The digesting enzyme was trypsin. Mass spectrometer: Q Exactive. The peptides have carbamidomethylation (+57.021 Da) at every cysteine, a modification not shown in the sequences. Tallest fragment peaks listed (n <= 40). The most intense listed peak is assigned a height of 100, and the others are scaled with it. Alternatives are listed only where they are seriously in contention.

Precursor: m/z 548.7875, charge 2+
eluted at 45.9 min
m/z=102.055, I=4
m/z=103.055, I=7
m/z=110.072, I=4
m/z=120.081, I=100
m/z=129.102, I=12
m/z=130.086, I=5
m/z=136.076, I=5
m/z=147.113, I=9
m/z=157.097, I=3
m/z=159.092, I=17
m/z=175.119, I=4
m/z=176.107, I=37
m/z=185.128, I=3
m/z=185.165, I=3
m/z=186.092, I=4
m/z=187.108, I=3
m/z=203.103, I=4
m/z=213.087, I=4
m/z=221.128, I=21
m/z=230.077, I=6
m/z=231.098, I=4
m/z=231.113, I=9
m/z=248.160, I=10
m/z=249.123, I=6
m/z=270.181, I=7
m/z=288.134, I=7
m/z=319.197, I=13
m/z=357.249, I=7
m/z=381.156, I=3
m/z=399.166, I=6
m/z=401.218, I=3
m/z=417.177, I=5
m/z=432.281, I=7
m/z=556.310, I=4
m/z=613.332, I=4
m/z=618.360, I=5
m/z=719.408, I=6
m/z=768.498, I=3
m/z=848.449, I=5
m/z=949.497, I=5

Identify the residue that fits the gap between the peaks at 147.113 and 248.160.
Spacing 101.047 -> threonine (T), residue mass 101.048.

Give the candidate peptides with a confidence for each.
FTETWLATK
Conf.: 0.99
Lower-ranked matches: n/a

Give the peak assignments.
120.081: Imm-F, 221.128: a2, 159.092: Imm-W, 319.197: y3, 129.102: y1-H2O, 248.160: y2, 231.113: b2-H2O, 147.113: y1, 432.281: y4, 288.134: internal TW, 719.408: y6, 399.166: internal ETW-H2O, 249.123: b2, 848.449: y7, 949.497: y8, 130.086: y1-NH3, 618.360: y5, 417.177: internal ETW, 231.098: internal TE, 102.055: Imm-E, 203.103: internal TE-CO, 213.087: internal TE-H2O, 401.218: internal TWL, 185.128: internal LA

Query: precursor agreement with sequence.
Theoretical m/z 548.7873; mass error +0.4 ppm.